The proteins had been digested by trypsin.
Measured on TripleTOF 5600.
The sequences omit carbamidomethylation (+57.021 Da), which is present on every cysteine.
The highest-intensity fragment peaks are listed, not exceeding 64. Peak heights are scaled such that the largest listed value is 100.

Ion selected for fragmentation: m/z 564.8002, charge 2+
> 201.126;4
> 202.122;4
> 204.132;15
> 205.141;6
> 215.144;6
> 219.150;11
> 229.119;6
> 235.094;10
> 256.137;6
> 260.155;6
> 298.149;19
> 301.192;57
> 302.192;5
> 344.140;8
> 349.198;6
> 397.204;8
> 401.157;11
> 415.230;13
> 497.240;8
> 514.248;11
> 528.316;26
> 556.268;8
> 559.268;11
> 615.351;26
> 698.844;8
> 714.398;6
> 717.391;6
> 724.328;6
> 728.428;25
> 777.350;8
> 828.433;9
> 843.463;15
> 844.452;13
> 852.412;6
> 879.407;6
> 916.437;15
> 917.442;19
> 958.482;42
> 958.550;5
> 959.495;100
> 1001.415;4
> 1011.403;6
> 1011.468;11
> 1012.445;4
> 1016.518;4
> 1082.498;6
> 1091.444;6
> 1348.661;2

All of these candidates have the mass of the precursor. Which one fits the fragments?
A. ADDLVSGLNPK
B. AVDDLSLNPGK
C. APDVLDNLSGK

B; AVDDLSLNPGK. The number of matched b and y ions is 3 for A, 9 for B and 1 for C.

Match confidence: very strong, 99%
Ion assignments:
301.192  y3+
958.482  y9+
528.316  y5+
615.351  y6+
728.428  y7+
204.132  y2+
843.463  y8+
415.230  y4+
514.248  b5+